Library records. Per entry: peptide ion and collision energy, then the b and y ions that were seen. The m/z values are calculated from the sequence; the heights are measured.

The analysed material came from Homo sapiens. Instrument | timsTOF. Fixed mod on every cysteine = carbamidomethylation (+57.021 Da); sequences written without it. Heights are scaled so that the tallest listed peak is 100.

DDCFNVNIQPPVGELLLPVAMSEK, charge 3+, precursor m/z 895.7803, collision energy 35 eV
363.187 = 35 y(3)
381.197 = 61 y(7)(2+)
391.092 = 26 b(3)
494.228 = 38 y(4)
538.160 = 40 b(4)
643.855 = 26 y(12)(2+)
652.203 = 48 b(5)
664.333 = 32 y(6)
693.389 = 38 y(13)(2+)
741.915 = 49 y(14)(2+)
751.272 = 100 b(6)
761.386 = 90 y(7)
790.442 = 75 y(15)(2+)
854.471 = 83 y(16)(2+)
865.315 = 18 b(7)
874.470 = 61 y(8)
968.035 = 59 y(18)(2+)
978.399 = 34 b(8)
987.554 = 17 y(9)
1017.569 = 38 y(19)(2+)
1074.590 = 63 y(20)(2+)
1100.638 = 16 y(10)
1106.457 = 18 b(9)
1203.510 = 49 b(10)
1286.702 = 32 y(12)
1300.563 = 37 b(11)
1385.771 = 13 y(13)
1399.631 = 16 b(12)
1698.779 = 20 b(15)

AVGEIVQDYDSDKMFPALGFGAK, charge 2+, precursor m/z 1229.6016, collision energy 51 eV
422.240 = 51 y(4)
592.345 = 57 y(6)
975.478 = 100 b(9)
1090.505 = 82 b(10)
1646.788 = 37 y(15)

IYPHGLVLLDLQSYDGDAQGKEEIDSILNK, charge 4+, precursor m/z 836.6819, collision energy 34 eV
447.266 = 74 b(8)(2+)
503.808 = 53 b(9)(2+)
561.321 = 82 b(10)(2+)
574.356 = 58 y(5)
681.893 = 44 b(12)(2+)
689.383 = 47 y(6)
725.409 = 96 b(13)(2+)
780.440 = 35 b(7)
806.940 = 70 b(14)(2+)
866.423 = 46 y(16)(2+)
893.524 = 65 b(8)
931.509 = 36 y(8)
947.955 = 100 y(17)(2+)
991.471 = 63 y(18)(2+)
1006.608 = 27 b(9)
1055.500 = 49 y(19)(2+)
1060.552 = 39 y(9)
1112.042 = 56 y(20)(2+)
1121.635 = 64 b(10)
1169.556 = 75 y(21)(2+)
1234.719 = 58 b(11)
1616.813 = 24 y(15)